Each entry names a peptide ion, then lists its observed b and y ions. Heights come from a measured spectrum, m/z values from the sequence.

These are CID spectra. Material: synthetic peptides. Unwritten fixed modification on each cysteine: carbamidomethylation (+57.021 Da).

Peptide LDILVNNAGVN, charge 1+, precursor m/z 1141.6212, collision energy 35
342.202	2	b3
455.286	5	b4
474.231	3	y5
554.355	12	b5
588.274	31	y6
668.398	13	b6
687.342	16	y7
782.441	18	b7
800.426	12	y8
853.478	50	b8
910.499	19	b9
913.510	5	y9
1009.568	100	b10
1028.537	2	y10

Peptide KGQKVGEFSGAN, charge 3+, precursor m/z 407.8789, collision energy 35
133.061	11	y1
157.595	1	b3++
186.124	1	b2
204.098	1	y2
261.119	1	y3
271.176	1	b5++
299.687	1	b6++
314.182	2	b3
348.151	1	y4
364.208	7	b7++
437.743	2	b8++
442.277	1	b4
481.259	10	b9++
495.220	2	y5
509.769	11	b10++
518.757	1	y10++
541.346	1	b5
545.288	100	b11++
598.367	1	b6
681.284	1	y7
727.410	1	b7
874.478	1	b8
908.447	1	y9
961.510	1	b9

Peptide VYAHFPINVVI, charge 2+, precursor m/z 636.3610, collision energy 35
231.170	7	y2
263.139	1	b2
309.655	1	b5++
330.239	2	y3
334.176	1	b3
358.182	2	b6++
414.724	1	b7++
444.282	3	y4
471.235	6	b4
505.295	24	y9++
521.279	72	b9++
570.814	100	b10++
618.303	42	b5
654.419	5	y6
715.356	1	b6
801.487	1	y7
828.440	3	b7
938.546	1	y8
942.483	5	b8
1009.583	1	y9
1041.552	26	b9
1140.620	2	b10

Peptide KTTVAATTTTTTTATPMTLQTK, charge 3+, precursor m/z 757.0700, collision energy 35
230.150	1	b2
245.155	1	y4++
248.160	4	y2
251.155	1	b5++
331.198	1	b3
337.198	1	b7++
361.199	1	y6++
376.219	8	y3
409.726	14	y7++
430.266	3	b4
438.245	1	b9++
460.250	10	y8++
489.303	6	y4
501.303	5	b5
539.293	2	b11++
546.292	3	y10++
572.340	24	b6
590.351	14	y5
596.816	3	y11++
640.341	11	b13++
647.340	2	y12++
673.388	7	b7
675.859	32	b14++
697.863	2	y13++
721.391	9	y6
726.383	68	b15++
748.387	11	y14++
774.436	3	b8
818.444	100	y7
840.430	12	b17++
849.435	3	y16++
875.483	7	b9
884.953	1	y17++
890.953	2	b18++
919.492	69	y8
920.472	33	y18++
947.496	12	b19++
976.531	5	b10
990.529	25	y9
1011.525	17	b20++
1020.530	1	y20++
1062.049	23	b21++
1071.054	3	y21++
1077.579	7	b11
1091.577	12	y10
1178.626	6	b12
1192.624	3	y11
1279.674	3	b13
1293.672	1	y12
1350.711	3	b14
1394.720	1	y13
1451.759	5	b15
1679.852	1	b17